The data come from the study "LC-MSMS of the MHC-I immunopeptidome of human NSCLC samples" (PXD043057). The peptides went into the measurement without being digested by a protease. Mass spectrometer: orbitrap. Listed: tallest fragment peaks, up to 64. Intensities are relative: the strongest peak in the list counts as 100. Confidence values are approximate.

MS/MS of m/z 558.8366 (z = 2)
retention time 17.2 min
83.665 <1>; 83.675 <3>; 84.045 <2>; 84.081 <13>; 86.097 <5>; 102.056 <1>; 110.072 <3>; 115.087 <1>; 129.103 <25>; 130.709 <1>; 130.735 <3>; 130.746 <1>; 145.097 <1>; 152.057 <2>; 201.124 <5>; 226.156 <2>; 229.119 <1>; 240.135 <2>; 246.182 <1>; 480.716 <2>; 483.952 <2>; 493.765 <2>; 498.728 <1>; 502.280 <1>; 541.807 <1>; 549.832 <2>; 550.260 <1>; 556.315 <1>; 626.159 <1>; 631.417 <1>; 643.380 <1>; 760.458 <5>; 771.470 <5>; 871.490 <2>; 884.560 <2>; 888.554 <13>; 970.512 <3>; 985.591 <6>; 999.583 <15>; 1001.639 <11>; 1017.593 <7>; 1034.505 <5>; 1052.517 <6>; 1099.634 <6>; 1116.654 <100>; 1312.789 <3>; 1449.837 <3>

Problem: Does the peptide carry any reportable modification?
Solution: No, there is none to report.

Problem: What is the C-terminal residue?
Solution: Valine (V)

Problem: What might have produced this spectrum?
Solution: DLKEKKEKV
P(correct): 99%

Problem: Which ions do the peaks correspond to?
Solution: {"246.18": "y_2", "631.42": "y_5", "760.46": "y_6", "888.55": "y_7", "1001.64": "y_8", "229.12": "b_2", "871.49": "b_7", "999.58": "b_8", "201.12": "a_2", "549.83": "precursor-18^2", "84.05": "Imm-E-18", "84.08": "Imm-K-17", "86.10": "Imm-L/I", "102.06": "Imm-E"}

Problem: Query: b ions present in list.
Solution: b2, b7 and b8.

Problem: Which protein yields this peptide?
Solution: Parathymosin (PTMS, P20962), residues 16 to 24.

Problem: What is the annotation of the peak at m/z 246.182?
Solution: The peak at m/z 246.182 is the ion y_2, which here means the last 2 residues (KV), charge 1+.